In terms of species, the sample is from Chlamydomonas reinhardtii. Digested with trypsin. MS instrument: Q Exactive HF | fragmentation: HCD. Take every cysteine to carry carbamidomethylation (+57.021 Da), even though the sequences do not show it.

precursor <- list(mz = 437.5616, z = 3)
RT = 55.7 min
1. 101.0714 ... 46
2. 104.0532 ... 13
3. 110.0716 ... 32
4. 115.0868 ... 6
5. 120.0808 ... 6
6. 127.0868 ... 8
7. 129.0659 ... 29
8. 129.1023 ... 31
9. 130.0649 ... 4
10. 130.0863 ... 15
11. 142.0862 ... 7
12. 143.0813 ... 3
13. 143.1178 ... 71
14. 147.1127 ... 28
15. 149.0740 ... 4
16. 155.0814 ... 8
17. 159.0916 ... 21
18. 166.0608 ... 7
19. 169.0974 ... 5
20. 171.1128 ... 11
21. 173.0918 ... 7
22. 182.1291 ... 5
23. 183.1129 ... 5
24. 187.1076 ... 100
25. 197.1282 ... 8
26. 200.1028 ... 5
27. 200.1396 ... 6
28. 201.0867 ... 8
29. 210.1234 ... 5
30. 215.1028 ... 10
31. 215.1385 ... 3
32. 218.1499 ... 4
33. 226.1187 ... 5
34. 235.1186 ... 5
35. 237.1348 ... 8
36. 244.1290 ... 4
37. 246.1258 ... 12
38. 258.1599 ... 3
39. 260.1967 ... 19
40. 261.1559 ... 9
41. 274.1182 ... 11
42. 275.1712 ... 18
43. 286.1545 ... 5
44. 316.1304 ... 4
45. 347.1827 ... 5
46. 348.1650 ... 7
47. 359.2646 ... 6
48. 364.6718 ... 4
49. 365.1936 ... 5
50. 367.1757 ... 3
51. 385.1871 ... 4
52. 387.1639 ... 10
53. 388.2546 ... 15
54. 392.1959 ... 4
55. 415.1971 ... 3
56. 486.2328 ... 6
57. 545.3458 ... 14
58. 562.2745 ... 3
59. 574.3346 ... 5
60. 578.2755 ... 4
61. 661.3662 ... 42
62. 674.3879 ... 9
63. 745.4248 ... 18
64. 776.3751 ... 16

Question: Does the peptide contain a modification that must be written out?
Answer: No, none to report.

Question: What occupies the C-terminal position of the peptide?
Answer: It is lysine (K).

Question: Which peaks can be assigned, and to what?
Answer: 147.11 (y1 +K), 261.16 (y2 +N), 392.20 (y3 +M), 578.28 (y4 +W), 776.38 (y6 +PT), 171.11 (b2 +GL), 129.10 (y1-18), 130.09 (y1-17), 244.13 (y2-17), 562.27 (y9-17^2), 143.12 (a2), 365.19 (QVH internal), 367.18 (PTW-18 internal), 385.19 (PTW internal), 101.07 (imm. Q), 104.05 (imm. M), 110.07 (imm. H), 159.09 (imm. W)

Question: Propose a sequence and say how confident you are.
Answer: GLQVHPTWMNK
Confidence in the match: 0.99